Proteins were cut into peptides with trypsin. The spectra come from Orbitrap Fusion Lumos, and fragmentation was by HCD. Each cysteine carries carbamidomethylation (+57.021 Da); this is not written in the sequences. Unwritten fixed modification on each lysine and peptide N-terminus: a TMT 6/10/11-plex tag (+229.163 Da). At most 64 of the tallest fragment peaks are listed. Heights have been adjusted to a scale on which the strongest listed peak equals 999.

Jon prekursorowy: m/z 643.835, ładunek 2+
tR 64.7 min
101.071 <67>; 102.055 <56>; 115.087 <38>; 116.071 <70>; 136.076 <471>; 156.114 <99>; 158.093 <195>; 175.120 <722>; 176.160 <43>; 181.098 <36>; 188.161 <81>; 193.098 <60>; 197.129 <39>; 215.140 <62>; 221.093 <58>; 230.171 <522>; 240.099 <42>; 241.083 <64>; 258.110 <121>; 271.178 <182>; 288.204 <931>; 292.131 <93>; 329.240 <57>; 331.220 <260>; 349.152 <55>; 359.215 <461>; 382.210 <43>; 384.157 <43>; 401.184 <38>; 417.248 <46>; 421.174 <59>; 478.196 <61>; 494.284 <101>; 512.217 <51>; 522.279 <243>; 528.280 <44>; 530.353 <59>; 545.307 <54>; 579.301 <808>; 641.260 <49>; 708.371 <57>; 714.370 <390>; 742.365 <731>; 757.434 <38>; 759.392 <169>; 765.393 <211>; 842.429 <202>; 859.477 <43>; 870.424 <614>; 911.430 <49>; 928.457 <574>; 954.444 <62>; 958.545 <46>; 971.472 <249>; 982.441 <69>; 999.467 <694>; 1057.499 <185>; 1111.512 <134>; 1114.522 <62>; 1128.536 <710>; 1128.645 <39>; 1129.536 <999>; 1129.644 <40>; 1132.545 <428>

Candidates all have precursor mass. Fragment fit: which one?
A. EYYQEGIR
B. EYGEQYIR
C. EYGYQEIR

C, peptide EYGYQEIR. Looking at matched b and y ions, we get 7 for A, 9 for B and 13 for C.

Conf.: 0.99
Fragment assignments:
- 288.204: y2
- 579.301: b3
- 742.365: b4
- 175.120: y1
- 999.467: b6
- 870.424: b5
- 928.457: y7
- 230.171: intact tag
- 136.076: imm Y
- 359.215: b1
- 714.370: a4
- 331.220: a1
- 971.472: a6
- 522.279: b2
- 765.393: y6
- 842.429: a5
- 158.093: y1-NH3
- 271.178: y2-NH3
- 258.110: internal-QE
- 494.284: a2
- 292.131: internal-YQ
- 982.441: b6-NH3
- 101.071: imm Q
- 478.196: internal-GYQE
- 193.098: internal-YG-CO
- 421.174: internal-YQE
- 221.093: internal-YG
- 708.371: y5
- 102.055: imm E
- 349.152: internal-GYQ
- 545.307: y4
- 512.217: internal-YGYQ
- 911.430: y7-NH3
- 417.248: y3
- 528.280: y4-NH3
- 384.157: internal-YGY
- 240.099: internal-QE-H2O